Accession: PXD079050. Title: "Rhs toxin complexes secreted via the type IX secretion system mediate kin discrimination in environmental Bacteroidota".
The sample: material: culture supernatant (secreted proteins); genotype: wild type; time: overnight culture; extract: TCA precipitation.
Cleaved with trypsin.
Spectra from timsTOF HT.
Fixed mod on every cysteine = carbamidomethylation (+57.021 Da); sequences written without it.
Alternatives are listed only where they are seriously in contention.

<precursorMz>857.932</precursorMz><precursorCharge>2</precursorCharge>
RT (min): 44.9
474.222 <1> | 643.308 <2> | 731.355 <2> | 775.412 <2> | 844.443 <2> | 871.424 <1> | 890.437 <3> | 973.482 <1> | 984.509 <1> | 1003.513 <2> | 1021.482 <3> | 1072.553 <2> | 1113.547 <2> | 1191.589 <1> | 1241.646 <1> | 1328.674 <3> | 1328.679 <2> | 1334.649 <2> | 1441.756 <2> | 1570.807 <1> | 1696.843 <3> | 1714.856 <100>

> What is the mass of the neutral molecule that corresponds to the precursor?
Multiplying (m/z − 1.00728) by 2 gives a neutral mass of 1713.849 Da.

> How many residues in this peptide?
It contains 15 residues.

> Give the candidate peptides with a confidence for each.
SGELSKEIEVFDFSK
Conf.: 99%

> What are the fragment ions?
474.222  b5
643.308  y5
731.355  b7
844.443  b8
871.424  y7
973.482  b9
984.509  y8
1072.553  b10
1113.547  y9
1241.646  y10
1328.674  y11
1334.649  b12
1441.756  y12
1570.807  y13
1714.856  precursor

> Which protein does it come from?
ABC transporter ATPase (D1631_04350, A0A3M7TCE0), residues 125 to 139 (other genes whose proteins hold it: 1).

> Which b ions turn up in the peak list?
b5, b7, b8, b9, b10 and b12.

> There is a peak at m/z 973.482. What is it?
The peak at m/z 973.482 comes from b9, that is, the first 9 residues (SGELSKEIE), charge 1+.

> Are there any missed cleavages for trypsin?
1 (after K6).